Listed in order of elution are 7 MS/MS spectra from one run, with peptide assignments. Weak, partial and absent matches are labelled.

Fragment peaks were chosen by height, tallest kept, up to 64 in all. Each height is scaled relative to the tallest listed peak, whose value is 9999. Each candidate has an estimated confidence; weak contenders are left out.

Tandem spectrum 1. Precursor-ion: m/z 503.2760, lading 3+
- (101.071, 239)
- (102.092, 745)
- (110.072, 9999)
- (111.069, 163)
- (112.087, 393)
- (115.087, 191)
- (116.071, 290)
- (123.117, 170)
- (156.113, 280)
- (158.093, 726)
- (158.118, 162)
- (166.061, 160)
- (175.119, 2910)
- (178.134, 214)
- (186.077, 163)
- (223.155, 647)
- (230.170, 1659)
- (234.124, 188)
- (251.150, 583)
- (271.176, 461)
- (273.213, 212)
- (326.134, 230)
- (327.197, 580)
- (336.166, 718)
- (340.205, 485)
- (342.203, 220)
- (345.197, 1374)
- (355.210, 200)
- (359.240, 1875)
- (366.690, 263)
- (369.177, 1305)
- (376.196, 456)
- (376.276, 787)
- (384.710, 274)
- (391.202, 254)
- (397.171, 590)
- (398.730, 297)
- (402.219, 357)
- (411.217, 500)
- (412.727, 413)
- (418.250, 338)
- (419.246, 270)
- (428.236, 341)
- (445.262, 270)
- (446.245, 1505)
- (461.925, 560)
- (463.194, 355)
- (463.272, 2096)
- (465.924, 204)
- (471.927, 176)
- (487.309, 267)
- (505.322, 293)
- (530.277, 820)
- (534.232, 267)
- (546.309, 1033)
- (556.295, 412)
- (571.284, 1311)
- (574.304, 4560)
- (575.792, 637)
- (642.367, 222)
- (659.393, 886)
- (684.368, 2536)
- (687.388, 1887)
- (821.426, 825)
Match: [TMT6plex]-DTQLHLDD[Dehydrated]ALR
How sure: 50%
Next best: [TMT6plex]-DTQLHLD[Dehydrated]DALR 40%
Localization is not certain.
Assigned peaks under the best match:
Q immonium 101.07
H immonium 110.07
R-NH3 immonium 112.09
y1-NH3 158.09
y1 175.12
int(LH-CO) 223.16
whole tag 230.17
int(LH) 251.15
y2-NH3 271.18
int(LDD[Dehydrated]) 326.13
b1 345.20
y3 359.24
int(LDD[Dehydrated]A) 397.17
y7²⁺ 411.22
b5²⁺ 412.73
a2 418.25
b2-H2O 428.24
b2 446.25
int(HLDD[Dehydrated]) 463.19
a3 546.31
b3-H2O 556.30
y5 571.28
b3 574.30
a4 659.39
y6 684.37
b4 687.39
y7 821.43

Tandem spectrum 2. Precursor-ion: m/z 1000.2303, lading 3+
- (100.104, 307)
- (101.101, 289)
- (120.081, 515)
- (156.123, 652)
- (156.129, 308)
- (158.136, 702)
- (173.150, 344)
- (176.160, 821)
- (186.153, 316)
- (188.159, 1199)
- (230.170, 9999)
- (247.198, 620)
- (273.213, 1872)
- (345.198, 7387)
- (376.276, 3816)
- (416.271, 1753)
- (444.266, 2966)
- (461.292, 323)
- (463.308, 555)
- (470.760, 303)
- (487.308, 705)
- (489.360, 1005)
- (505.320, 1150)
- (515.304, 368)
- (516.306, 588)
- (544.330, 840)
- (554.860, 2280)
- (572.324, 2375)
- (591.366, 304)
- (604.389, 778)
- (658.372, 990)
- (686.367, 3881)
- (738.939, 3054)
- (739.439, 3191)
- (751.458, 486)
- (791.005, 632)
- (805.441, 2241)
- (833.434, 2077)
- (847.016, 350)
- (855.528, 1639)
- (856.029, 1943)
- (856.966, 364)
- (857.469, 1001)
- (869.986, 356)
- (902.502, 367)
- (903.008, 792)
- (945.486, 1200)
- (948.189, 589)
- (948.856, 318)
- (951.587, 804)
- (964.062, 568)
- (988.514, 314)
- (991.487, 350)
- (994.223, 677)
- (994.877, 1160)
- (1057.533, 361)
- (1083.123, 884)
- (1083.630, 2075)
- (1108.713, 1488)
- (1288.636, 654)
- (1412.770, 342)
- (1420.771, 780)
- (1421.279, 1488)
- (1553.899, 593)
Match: [TMT6plex]-DVQNFPAATDEK[TMT6plex]DK[TMT6plex]FVEK[TMT6plex] as its M+1 isotope
How sure: 99%
Next best: none close
Assigned peaks:
F immonium 120.08
whole tag 230.17
b1 345.20
y1 376.28
a2 416.27
b2 444.27
y2-H2O 487.31
y2 505.32
a3 544.33
y5²⁺ 554.86
b3 572.32
y3 604.39
a4 658.37
b4 686.37
y4 751.46
y7²⁺ 791.01
a5 805.44
b5 833.43
y8-NH3²⁺ 847.02
y8²⁺ 855.53
y8²⁺ 13C 856.03
b13²⁺ 945.49
prec-NH3³⁺ 994.22
y13²⁺ 1083.12
y13²⁺ 13C 1083.63
y5 1108.71
b10 1288.64

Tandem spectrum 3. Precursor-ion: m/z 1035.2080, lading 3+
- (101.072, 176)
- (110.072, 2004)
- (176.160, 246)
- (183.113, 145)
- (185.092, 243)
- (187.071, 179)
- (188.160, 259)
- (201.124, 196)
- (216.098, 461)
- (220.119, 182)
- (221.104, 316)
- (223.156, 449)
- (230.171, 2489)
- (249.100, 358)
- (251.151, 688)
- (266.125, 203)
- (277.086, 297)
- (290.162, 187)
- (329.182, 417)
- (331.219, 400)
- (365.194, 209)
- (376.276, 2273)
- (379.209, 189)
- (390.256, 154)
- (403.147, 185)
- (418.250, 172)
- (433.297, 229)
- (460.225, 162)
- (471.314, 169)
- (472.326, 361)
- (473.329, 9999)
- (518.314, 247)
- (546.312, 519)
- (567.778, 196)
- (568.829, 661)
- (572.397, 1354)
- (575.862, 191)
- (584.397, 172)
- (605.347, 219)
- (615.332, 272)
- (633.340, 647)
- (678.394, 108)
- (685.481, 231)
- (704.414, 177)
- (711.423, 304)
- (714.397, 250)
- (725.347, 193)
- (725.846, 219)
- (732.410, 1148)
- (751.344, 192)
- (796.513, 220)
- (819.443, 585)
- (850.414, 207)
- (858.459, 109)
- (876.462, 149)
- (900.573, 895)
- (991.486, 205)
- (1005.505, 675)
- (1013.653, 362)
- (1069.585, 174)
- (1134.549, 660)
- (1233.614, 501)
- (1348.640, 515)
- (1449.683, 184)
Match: [TMT6plex]-TSQSVSGEEVDTM[Oxidation]EVQHLSQIVPK[TMT6plex] as its M+1 isotope
How sure: 95%
Next best: none close
Assigned peaks:
Q immonium 101.07
H immonium 110.07
int(LS-H2O) 183.11
int(GE) 187.07
int(LS) 201.12
int(SQ) 216.10
int(HL-CO) 223.16
whole tag 230.17
int(HL) 251.15
int(QH) 266.13
int(M[Oxidation]E) 277.09
int(LSQ) 329.18
b1 331.22
int(VQH) 365.19
y1 376.28
int(QHL) 379.21
a2 390.26
int(SGEE) 403.15
b2 418.25
y2 473.33
a3 518.31
b3 546.31
y3 572.40
y8²⁺ 575.86
a4 605.35
b4-H2O 615.33
b4 633.34
y4 685.48
a5 704.41
b5-H2O 714.40
b5 732.41
y5-NH3 796.51
b6 819.44
b7-H2O 858.46
b7 876.46
y6 900.57
b8 1005.51
y7 1013.65
b9 1134.55
b10 1233.61
b11 1348.64
b12 1449.68

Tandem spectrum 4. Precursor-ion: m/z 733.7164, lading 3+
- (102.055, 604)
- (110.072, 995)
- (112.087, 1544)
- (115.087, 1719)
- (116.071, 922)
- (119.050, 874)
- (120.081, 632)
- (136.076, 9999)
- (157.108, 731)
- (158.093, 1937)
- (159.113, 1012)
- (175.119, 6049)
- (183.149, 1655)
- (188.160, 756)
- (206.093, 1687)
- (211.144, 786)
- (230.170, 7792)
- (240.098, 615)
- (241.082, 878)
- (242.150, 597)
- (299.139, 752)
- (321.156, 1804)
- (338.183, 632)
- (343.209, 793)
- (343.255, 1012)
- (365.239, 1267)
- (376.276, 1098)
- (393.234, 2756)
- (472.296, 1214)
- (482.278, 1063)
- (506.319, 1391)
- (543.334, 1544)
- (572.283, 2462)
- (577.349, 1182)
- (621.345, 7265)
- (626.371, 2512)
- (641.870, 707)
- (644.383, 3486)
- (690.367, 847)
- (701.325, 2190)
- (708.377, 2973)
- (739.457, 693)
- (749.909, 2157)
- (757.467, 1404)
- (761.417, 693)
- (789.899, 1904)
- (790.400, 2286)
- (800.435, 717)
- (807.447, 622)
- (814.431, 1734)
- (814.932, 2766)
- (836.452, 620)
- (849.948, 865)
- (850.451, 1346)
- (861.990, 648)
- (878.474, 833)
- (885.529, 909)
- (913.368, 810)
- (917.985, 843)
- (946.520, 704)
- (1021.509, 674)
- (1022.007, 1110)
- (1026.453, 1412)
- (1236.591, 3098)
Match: [TMT6plex]-YLDSVRPLLD[Dehydrated]DEAYYR
How sure: 45%
Next best: [TMT6plex]-YLDSVRPLLDD[Dehydrated]EAYYR 45%
Localization is not certain.
Assigned peaks under the best match:
E immonium 102.06
R-NH3 immonium 112.09
Y immonium 136.08
y1-H2O 157.11
y1-NH3 158.09
y1 175.12
int(PL-CO) 183.15
int(PL) 211.14
whole tag 230.17
y2-NH3 321.16
y2 338.18
int(SVR) 343.21
a1 365.24
b1 393.23
b6²⁺ 482.28
b2 506.32
y4 572.28
b3 621.35
b4-H2O 690.37
y5 701.33
b4 708.38
b11²⁺ 749.91
y13²⁺ 789.90
y13²⁺ 13C 790.40
b5 807.45
b12²⁺ 814.43
b12²⁺ 13C 814.93
b13²⁺ 849.95
b13²⁺ 13C 850.45
y7 913.37
b6-NH3 946.52
y8 1026.45
y10 1236.59

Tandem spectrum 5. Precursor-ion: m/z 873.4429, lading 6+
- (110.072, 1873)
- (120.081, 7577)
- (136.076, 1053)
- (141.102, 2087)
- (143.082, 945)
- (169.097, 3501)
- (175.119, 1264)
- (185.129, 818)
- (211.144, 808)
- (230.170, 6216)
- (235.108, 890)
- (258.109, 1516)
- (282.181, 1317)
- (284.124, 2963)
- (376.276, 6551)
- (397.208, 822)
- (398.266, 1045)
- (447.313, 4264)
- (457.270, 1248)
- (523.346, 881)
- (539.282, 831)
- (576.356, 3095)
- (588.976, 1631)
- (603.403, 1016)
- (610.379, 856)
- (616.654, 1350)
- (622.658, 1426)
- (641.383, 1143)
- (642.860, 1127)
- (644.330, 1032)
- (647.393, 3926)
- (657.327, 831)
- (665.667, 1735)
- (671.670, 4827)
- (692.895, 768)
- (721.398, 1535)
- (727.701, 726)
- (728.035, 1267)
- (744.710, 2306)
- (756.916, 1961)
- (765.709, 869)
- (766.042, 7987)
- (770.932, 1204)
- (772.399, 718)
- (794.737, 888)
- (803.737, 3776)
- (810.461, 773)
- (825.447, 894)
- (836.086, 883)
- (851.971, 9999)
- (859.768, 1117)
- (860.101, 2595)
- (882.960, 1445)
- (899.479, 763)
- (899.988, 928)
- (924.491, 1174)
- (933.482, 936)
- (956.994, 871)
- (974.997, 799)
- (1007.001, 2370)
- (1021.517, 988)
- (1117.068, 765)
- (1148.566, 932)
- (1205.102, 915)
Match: [TMT6plex]-K[TMT6plex]AHC[Carbamidomethyl]LSEVEHDTM[Oxidation]PADLPAIAADFVEDQEVC[Carbamidomethyl]K[TMT6plex]NYAEAK[TMT6plex] as its M+1 isotope
How sure: 90%
Next best: [TMT6plex]-K[TMT6plex]AHC[Carbamidomethyl]LSEVEHDTM[Oxidation]PADLPAIAADFVEDQ[Deamidated]EVC[Carbamidomethyl]K[TMT6plex]NYAEAK[TMT6plex] 5%
The 1 Da shift has two readings: isotope or deamidation.
Assigned peaks under the best match:
H immonium 110.07
F immonium 120.08
Y immonium 136.08
int(PA-CO) 141.10
int(AA) 143.08
int(PA) 169.10
int(AI) 185.13
int(LP) 211.14
whole tag 230.17
int(YA) 235.11
int(QE) 258.11
int(LPA) 282.18
int(PAD) 284.12
y1 376.28
int(PADL) 397.21
b3²⁺ 398.27
y2 447.31
int(PAIAAD) 539.28
y3 576.36
b11³⁺ 588.98
b12³⁺ 622.66
y7²⁺ 641.38
b7²⁺ 642.86
y4 647.39
b13³⁺ 671.67
y8²⁺ 721.40
b15³⁺ 727.70
b15³⁺ 13C 728.04
b9²⁺ 756.92
b16³⁺ 766.04
y9²⁺ 770.93
b17³⁺ 803.74
y5 810.46
b10²⁺ 825.45
b18³⁺ 836.09
b19³⁺ 859.77
b19³⁺ 13C 860.10
b11²⁺ 882.96
y11²⁺ 899.48
y11²⁺ 13C 899.99
b12²⁺ 933.48
y12²⁺ 956.99
b13²⁺ 1007.00
y13²⁺ 1021.52
b16²⁺ 1148.57
b17²⁺ 1205.10

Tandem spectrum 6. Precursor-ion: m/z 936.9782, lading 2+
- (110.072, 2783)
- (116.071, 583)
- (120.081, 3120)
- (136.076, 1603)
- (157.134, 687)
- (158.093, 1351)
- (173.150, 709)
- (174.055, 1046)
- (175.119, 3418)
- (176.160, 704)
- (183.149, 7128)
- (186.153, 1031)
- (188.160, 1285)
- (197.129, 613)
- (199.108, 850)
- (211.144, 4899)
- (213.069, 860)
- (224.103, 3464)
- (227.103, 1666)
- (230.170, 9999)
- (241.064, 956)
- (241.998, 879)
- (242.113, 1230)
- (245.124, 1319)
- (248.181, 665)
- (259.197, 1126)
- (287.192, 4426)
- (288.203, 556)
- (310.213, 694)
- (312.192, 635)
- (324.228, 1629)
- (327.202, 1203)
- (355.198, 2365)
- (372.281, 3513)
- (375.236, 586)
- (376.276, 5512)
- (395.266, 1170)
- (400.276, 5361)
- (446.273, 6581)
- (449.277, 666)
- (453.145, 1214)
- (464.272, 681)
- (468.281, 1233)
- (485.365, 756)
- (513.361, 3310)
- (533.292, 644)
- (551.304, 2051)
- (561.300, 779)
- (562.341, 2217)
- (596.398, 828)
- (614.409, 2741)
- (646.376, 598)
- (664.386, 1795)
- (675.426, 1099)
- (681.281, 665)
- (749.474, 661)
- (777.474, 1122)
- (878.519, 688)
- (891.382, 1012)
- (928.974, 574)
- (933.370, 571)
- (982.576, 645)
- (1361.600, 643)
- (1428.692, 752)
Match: [TMT6plex]-GLLTYTSW[Dioxidation]EDALSR
How sure: 85%
Next best: none close
Assigned peaks:
Y immonium 136.08
y1-NH3 158.09
y1 175.12
whole tag 230.17
y2-NH3 245.12
a1 259.20
b1 287.19
a2 372.28
y3 375.24
b2 400.28
y4 446.27
a3 485.37
b3 513.36
y5 561.30
b4-H2O 596.40
b4 614.41
a5 749.47
b5 777.47
b6 878.52
y7-NH3 891.38

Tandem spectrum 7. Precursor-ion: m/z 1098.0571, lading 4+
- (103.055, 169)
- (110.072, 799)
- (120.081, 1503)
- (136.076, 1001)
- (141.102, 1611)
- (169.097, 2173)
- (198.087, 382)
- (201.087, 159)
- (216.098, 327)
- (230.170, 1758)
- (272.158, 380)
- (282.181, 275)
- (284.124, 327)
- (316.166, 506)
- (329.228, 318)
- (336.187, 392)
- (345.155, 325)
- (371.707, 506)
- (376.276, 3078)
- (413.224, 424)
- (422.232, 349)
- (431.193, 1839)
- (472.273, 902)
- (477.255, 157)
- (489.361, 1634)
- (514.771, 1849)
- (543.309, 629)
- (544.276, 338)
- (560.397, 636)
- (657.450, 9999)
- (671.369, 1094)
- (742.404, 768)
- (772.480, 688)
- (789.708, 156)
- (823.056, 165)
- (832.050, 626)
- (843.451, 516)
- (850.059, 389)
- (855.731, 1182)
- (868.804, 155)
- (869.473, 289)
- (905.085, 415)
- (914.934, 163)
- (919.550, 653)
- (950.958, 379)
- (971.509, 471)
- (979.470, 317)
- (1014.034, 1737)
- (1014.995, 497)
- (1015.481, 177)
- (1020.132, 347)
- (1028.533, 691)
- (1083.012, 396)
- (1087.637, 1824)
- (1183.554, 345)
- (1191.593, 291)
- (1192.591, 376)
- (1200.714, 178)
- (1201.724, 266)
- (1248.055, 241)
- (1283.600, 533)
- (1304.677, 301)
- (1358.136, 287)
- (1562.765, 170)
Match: [TMT6plex]-GGQAQATQGYLEDEH[Oxidation]AGAHAEEAFFNTILPAFDPALK[TMT6plex]
How sure: 50%
Next best: [TMT6plex]-GGQAQATQGYLEDEHAGAH[Oxidation]AEEAFFNTILPAFDPALK[TMT6plex] 15%
Localization is not certain.
Assigned peaks under the best match:
H immonium 110.07
F immonium 120.08
Y immonium 136.08
int(PA-CO) 141.10
int(PA) 169.10
int(NT-H2O) 198.09
int(AE) 201.09
int(NT) 216.10
whole tag 230.17
int(LPA) 282.18
int(DPA) 284.12
int(PAF) 316.17
y4²⁺ 329.23
y1 376.28
int(PAFD) 431.19
b3 472.27
y2 489.36
b4 543.31
y3 560.40
y4 657.45
b5 671.37
b6 742.40
y5 772.48
b7 843.45
y6 919.55
b8 971.51
b18²⁺ 1015.48
b9 1028.53
y8 1087.64
b10 1191.59
b10 13C 1192.59
y9 1200.71
b11 1304.68

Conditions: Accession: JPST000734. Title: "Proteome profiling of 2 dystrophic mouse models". Species: Mus musculus. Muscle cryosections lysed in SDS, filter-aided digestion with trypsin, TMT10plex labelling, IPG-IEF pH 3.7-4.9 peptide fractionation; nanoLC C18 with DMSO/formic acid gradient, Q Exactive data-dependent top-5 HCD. Recorded for this sample: strain: C57BL/6 background; material: tibialis anterior muscle; health: mixed: healthy and Duchenne muscular dystrophy models; time: 80 weeks of age; multiplexed genotypes: wild type, mdx, mdx52 (3 mice each); fraction: IEF fraction 46. Proteins were cut into peptides with trypsin. Which instrument and fragmentation? Q Exactive and HCD.